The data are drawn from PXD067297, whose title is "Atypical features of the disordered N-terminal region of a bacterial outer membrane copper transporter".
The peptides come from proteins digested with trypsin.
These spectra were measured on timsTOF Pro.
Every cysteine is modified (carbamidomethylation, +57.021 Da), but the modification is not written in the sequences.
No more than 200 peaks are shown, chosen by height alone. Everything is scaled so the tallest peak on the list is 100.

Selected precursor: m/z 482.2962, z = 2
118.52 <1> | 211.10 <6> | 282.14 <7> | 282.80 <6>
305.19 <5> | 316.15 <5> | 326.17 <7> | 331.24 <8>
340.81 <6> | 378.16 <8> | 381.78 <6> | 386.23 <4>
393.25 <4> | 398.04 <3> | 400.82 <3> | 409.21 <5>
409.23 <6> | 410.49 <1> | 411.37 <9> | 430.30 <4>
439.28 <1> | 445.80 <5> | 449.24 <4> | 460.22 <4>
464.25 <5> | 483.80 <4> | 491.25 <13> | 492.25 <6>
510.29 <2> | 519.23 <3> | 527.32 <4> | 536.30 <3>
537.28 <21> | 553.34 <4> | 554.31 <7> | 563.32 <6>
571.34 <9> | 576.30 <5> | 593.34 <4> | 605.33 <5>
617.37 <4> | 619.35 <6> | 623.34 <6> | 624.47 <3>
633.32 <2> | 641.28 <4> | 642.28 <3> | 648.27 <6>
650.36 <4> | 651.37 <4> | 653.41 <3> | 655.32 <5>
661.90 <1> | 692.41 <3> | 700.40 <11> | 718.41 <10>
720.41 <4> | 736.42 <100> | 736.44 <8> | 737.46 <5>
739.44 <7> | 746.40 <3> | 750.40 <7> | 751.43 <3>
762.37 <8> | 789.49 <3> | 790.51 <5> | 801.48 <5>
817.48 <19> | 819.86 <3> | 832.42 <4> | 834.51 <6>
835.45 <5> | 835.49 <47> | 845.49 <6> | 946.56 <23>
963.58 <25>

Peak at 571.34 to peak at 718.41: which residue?
That is a gap of 147.07, so it matches phenylalanine (F) (residue mass 147.07).

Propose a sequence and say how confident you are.
KVLTEFVK
Estimated probability: 0.99

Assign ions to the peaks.
internal-TEF at 378.16, y3 at 393.25, internal-LTEF at 491.25, internal-LTEF M+1 at 492.25, b5-H2O at 553.34, b5 at 571.34, y5-H2O at 605.33, y5 at 623.34, b6-H2O at 700.40, b6 at 718.41, y6 at 736.42, a7 at 789.49, b7 at 817.48, y7 at 835.49, p at 963.58

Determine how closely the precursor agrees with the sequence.
Since the calculated m/z is 482.2973, the error works out to -2.3 ppm.

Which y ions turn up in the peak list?
y3, y5, y6 and y7.